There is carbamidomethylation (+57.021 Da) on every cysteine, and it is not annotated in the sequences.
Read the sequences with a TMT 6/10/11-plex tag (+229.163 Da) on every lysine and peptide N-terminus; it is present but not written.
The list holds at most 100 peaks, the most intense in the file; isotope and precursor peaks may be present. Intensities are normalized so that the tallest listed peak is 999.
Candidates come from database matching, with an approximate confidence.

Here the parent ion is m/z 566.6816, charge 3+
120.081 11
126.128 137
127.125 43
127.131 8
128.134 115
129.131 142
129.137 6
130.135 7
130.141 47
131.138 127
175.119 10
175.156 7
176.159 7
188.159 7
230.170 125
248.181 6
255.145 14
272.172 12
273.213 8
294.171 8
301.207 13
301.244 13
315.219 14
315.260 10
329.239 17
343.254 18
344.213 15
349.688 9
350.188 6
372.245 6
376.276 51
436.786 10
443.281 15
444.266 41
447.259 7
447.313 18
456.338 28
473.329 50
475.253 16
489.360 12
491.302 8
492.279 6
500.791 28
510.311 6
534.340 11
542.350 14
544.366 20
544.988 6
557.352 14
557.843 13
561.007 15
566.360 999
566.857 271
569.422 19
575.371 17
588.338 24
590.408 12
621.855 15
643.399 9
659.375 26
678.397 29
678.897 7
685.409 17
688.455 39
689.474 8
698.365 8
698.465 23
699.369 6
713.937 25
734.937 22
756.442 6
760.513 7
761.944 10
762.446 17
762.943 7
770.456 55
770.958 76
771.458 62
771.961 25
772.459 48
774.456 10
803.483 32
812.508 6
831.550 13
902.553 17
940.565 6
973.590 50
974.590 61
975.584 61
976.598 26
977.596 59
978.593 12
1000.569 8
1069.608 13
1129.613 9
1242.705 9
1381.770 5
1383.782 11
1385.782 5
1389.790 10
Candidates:
1. LIIENQEKPR	very strong, 99%
Marked peaks: 129.131 [tag reporter]; 126.128 [tag reporter]; 131.138 [tag reporter]; 230.170 [whole tag]; 128.134 [tag reporter]; 130.141 [tag reporter]; 127.125 [tag reporter]; 678.397 [y(9) 2+]; 500.791 [y(6) 2+]; 456.338 [b(2)]; 713.937 [b(8) 2+]; 698.465 [b(4)]; 569.422 [b(3)]; 343.254 [b(1)]; 561.007 [precursor-NH3 3+]; 621.855 [y(8) 2+]; 315.219 [y(3) 2+]; 255.145 [y(2)-NH3]; 1069.608 [b(7)]; 272.172 [y(2)]; 175.119 [y(1)]; 315.260 [a(1)]; 1129.613 [y(7)]; 1242.705 [y(8)]; 127.131 [tag reporter]; 1000.569 [y(6)]; 130.135 [tag reporter]; 678.897 [y(9) 2+ isotope]; 129.137 [tag reporter]; 812.508 [b(5)]; 492.279 [y(6)-NH3 2+]; 940.565 [b(6)]

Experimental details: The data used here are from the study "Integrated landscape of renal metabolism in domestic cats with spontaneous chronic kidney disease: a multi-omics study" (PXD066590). Species sampled: Felis catus. Tissue bead-beaten in RIPA, spiked with beta-lactoglobulin, reduced, alkylated, acetone precipitated, trypsin/Lys-C digested, TMT 6-plex labelled, pooled, RP and SCX cleaned; nanoLC-MS/MS on Orbitrap Fusion Lumos, three injections per TMT set. Conditions of this sample: material: kidney medulla. Protein digestion was performed with trypsin. The experiment used Orbitrap Fusion Lumos as its mass spectrometer.